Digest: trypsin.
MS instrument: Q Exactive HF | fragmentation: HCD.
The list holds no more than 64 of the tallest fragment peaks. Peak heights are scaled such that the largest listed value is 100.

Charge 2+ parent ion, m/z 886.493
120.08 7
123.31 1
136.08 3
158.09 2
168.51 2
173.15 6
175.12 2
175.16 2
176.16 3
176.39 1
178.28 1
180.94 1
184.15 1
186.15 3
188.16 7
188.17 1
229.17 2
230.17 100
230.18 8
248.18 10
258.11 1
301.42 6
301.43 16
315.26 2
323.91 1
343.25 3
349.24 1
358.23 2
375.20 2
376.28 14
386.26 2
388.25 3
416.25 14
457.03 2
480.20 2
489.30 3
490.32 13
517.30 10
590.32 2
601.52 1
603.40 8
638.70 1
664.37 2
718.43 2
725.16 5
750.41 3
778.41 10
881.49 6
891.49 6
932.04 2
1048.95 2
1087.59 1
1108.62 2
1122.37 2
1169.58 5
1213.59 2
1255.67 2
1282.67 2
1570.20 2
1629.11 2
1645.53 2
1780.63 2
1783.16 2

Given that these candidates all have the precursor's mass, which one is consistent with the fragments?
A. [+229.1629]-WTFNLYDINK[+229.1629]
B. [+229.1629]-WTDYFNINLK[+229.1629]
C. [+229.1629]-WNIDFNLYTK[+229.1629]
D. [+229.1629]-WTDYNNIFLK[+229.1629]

[+229.1629]-WTFNLYDINK[+229.1629], labeled A. Ion types: b and y; matched: 13 for A, 7 for B, 2 for C and 5 for D.

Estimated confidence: 0.99
Interpreted peaks: Imm-F at 120.08 | Imm-Y at 136.08 | cleaved tag at 230.17 | internal-FNL at 375.20 | y1 at 376.28 | a1 at 388.25 | b1 at 416.25 | a2 at 489.30 | y2 at 490.32 | b2 at 517.30 | y3 at 603.40 | b3 at 664.37 | y4 at 718.43 | a4 at 750.41 | b4 at 778.41 | y5 at 881.49 | b5 at 891.49 | y7 at 1108.62 | b7 at 1169.58 | b8 at 1282.67